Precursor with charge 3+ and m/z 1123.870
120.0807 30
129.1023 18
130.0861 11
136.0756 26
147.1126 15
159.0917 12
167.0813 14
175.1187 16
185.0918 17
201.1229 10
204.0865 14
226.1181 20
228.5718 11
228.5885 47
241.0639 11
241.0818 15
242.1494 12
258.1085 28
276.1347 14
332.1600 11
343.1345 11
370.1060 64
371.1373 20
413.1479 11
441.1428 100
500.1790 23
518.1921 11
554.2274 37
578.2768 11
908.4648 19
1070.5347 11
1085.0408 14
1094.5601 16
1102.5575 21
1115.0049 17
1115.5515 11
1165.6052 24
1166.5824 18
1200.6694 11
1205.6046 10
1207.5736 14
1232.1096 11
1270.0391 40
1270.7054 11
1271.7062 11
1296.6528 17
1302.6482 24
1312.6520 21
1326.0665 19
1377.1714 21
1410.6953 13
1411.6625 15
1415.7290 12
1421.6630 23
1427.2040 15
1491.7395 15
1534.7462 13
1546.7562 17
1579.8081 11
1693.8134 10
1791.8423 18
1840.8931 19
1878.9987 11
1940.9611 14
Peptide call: EMQEVETNLQEVVFDYLHATAYQNTALGR - fairly confident
Mods: none
Explained intensity: 27%
Protein match: Mitochondrial-processing peptidase subunit beta (PMPCB, O75439)
Species: Homo sapiens
Observed mass: 3368.588 Da
Stretches of unproven order: E1-E4, T7-V13, T20-G28
Fragment annotation: 120.0807 = imm(F), 136.0756 = imm(Y), 175.1187 = y1, 242.1494 = internal ALG, 371.1373 = b3-H2O, 500.1790 = b4-H2O, 518.1921 = b4, 1094.5601 = y10, 1165.6052 = y11, 1302.6482 = y12, 1312.6520 = y23++, 1377.1714 = y24++, 1415.7290 = y13, 1546.7562 = y27-NH3++, 1693.8134 = y15, 1791.8423 = b15, 1840.8931 = y16
Probable second peptide in the scan: NNNIDAAIENIENMLTSENK, 2+, precursor 1124.03. Ions: 147.1126 = y1, 343.1345 = b3, 578.2768 = y5, 1421.6630 = y12, 1534.7462 = y13

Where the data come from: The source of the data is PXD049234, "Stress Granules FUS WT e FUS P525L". Species: Homo sapiens. Protease: trypsin. MS/MS on Orbitrap Exploris 480, fragmentation by HCD.